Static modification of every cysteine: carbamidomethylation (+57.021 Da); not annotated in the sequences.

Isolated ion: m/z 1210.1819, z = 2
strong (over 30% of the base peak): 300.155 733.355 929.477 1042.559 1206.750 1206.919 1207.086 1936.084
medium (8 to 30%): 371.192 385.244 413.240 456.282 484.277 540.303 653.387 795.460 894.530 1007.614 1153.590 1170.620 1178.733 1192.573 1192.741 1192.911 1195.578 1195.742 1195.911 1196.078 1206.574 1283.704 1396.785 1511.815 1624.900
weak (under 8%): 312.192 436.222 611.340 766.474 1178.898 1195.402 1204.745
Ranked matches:
#1 LADIAPTILDILQLPVPAEMTGK 0.99
Molecular formula: C110H187N25O33S; Calculated mass: 2418.3444 Da; Bonds covered: 12 of 22; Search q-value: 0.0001; Measured neutral mass: 2418.349 Da
Labelled peaks: y4 at 436.222; y7 at 733.355; y9 at 929.477; y10 at 1042.559; y11 at 1170.620; y12 at 1283.704; y13 at 1396.785; y14 at 1511.815; y15 at 1624.900; y18 at 1936.084; b3 at 300.155; b4 at 413.240; b5 at 484.277; b8 at 795.460; y11-NH3 at 1153.590; a4 at 385.244; a5 at 456.282; int PTI at 312.192; int ADIA at 371.192; int PTILD at 540.303; int PTILDI at 653.387

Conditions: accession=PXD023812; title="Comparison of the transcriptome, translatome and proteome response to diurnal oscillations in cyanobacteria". Source organism: Synechocystis sp. PCC 6803 substr. GT-I. The proteins had been digested by trypsin. Mass spectrometer Q Exactive HF, fragmentation HCD.